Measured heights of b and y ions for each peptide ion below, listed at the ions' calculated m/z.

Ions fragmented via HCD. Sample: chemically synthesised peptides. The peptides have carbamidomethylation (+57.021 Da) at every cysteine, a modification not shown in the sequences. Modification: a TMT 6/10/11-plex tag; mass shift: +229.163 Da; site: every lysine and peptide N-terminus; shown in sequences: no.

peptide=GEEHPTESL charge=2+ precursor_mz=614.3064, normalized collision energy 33
110.071/2 "H immonium"
132.102/2 "y1"
219.134/5 "y2"
341.672/20 "b4^2"
342.172/4 "y6^2"
348.177/3 "y3"
390.198/7 "b5^2"
416.234/7 "b2"
440.722/32 "b6^2"
449.224/3 "y4"
505.243/62 "b7^2"
545.277/25 "b3"
546.277/54 "y5"
548.759/46 "b8^2"
682.336/100 "b4"
683.336/27 "y6"
880.436/1 "b6"

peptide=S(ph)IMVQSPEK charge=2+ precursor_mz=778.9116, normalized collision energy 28
376.276/63 "y1"
397.169/56 "b1"
505.318/5 "y2"
510.253/6 "b2"
602.371/100 "y3"
641.293/27 "b3"
689.403/86 "y4"
740.362/44 "b4"
817.462/56 "y5"
868.420/26 "b5"
916.530/39 "y6"
955.452/7 "b6"
1047.571/38 "y7"
1160.655/34 "y8"
1181.547/8 "b8"

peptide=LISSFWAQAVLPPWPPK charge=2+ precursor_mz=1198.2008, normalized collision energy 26
343.254/2 "b1"
376.276/10 "y1"
456.338/4 "b2"
473.328/4 "y2"
543.370/2 "b3"
570.381/67 "y3"
630.402/3 "b4"
756.461/5 "y4"
777.471/7 "b5"
853.513/6 "y5"
950.566/100 "y6"
963.550/9 "b6"
1034.587/10 "b7"
1063.650/12 "y7"
1162.646/13 "b8"
1233.683/19 "b9"
1332.751/36 "b10"
1361.814/2 "y10"
1432.851/2 "y11"
1445.835/71 "b11"
1542.888/1 "b12"
1618.931/1 "y12"
1826.020/3 "b14"

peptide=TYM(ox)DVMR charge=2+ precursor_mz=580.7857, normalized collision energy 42
175.119/100 "y1"
306.159/10 "y2"
331.218/34 "b1"
405.228/90 "y3"
494.281/23 "b2"
520.255/8 "y4"
641.317/3 "b3"
756.344/12 "b4"
855.412/1 "b5"

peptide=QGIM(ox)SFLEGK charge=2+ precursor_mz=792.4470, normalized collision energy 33
358.229/80 "b1"
376.276/20 "y1"
415.250/37 "b2"
433.297/100 "y2"
528.334/57 "b3"
562.340/37 "y3"
675.424/27 "y4"
762.402/7 "b5"
822.492/20 "y5"
909.524/40 "y6"
1022.554/3 "b7"
1056.560/7 "y7"
1151.597/13 "b8"
1169.644/3 "y8"
1226.665/10 "y9"

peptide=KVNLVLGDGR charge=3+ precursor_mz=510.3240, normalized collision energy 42
175.119/10 "y1"
232.140/100 "y2"
294.218/12 "b1^2"
343.752/7 "b2^2"
347.167/1 "y3"
400.773/58 "b3^2"
404.189/6 "y4"
457.315/34 "b4^2"
506.850/22 "b5^2"
517.273/10 "y5"
563.392/4 "b6^2"
587.428/3 "b1"
591.902/3 "b7^2"
616.341/6 "y6"
649.416/8 "b8^2"
729.425/3 "y7"
800.539/3 "b3"
843.468/3 "y8"
913.624/1 "b4"
942.537/3 "y9"

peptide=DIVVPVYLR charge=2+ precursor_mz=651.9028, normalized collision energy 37
175.119/38 "y1"
288.203/3 "y2"
345.197/38 "b1"
451.266/4 "y3"
458.281/26 "b2"
557.350/54 "b3"
647.388/32 "y5"
656.418/100 "b4"
746.456/17 "y6"
753.471/7 "b5"
845.524/25 "y7"
852.539/34 "b6"
958.608/49 "y8"
1015.603/13 "b7"
1128.687/7 "b8"

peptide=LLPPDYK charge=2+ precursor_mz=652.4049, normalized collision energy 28
343.254/71 "b1"
376.213/5 "y4^2"
376.276/10 "y1"
424.739/17 "y5^2"
456.338/78 "b2"
539.339/41 "y2"
553.391/3 "b3"
654.366/8 "y3"
751.419/19 "y4"
765.471/13 "b5"
848.472/100 "y5"
928.534/1 "b6"
961.556/18 "y6"

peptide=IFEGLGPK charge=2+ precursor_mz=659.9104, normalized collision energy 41
343.254/87 "b1"
376.276/25 "y1"
473.328/74 "y2"
490.323/38 "b2"
530.350/100 "y3"
619.365/45 "b3"
643.434/19 "y4"
676.387/61 "b4"
700.456/48 "y5"
789.471/36 "b5"
829.498/20 "y6"
846.492/30 "b6"
943.545/1 "b7"
976.567/41 "y7"

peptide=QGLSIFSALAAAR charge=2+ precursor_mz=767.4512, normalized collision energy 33
175.119/83 "y1"
246.156/7 "y2"
317.193/9 "y3"
358.229/100 "b1"
388.230/12 "y4"
415.250/37 "b2"
501.314/5 "y5"
528.334/57 "b3"
572.352/9 "y6"
615.366/39 "b4"
659.383/16 "y7"
728.450/44 "b5"
806.452/39 "y8"
875.519/23 "b6"
919.536/20 "y9"
962.551/16 "b7"
1006.568/53 "y10"
1033.588/33 "b8"
1119.652/14 "y11"
1146.672/18 "b9"
1176.674/66 "y12"
1217.709/15 "b10"
1288.746/12 "b11"
1359.783/14 "b12"

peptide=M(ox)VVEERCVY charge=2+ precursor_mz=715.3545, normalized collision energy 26
281.150/4 "y2"
377.206/17 "b1"
441.180/6 "y3"
476.274/10 "b2"
495.268/19 "b6^2"
597.281/24 "y4"
624.818/38 "b8^2"
704.385/56 "b4"
726.324/100 "y5"
833.428/15 "b5"
855.367/11 "y6"
954.435/23 "y7"
1053.503/34 "y8"